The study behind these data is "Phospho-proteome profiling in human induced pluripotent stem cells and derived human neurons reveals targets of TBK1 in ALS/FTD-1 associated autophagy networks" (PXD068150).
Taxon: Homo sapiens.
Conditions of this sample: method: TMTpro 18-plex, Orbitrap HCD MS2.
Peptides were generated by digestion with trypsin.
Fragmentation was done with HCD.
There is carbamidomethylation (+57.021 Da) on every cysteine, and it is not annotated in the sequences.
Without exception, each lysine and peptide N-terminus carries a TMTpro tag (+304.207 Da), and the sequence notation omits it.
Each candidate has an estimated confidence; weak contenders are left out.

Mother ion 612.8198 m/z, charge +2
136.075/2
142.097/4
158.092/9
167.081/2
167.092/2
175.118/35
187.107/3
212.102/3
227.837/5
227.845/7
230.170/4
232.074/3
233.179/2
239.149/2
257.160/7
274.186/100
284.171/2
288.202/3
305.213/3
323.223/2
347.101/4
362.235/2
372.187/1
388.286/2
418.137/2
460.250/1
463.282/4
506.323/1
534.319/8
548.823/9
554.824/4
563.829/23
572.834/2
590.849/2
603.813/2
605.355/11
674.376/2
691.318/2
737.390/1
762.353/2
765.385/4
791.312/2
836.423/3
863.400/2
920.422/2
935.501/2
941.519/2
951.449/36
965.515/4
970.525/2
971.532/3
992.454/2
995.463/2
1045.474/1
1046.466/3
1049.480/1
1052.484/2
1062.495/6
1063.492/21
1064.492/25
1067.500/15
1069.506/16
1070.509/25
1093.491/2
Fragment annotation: 158.092: y1-NH3, 175.118: y1, 232.074: int. AC, 257.160: y2-NH3, 274.186: y2, 305.213: whole tag, 347.101: int. CAD, 362.235: b1, 372.187: y3-NH3, 418.137: int. ACAD, 460.250: y4, 463.282: b2, 506.323: a3, 534.319: b3, 603.813: p-H2O++, 605.355: b4, 691.318: y6, 737.390: a5, 762.353: y7, 765.385: b5, 836.423: b6, 863.400: y8, 951.449: b7
Putative peptide: GTAACADVR
Conf.: 99%
Modifications: only the fixed ones; Elemental formula: C43[13C]7H86N14[15N]2O17S; Mass error: -0.2 ppm; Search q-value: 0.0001; Taxon: Homo sapiens; Measured neutral mass: 1223.625 Da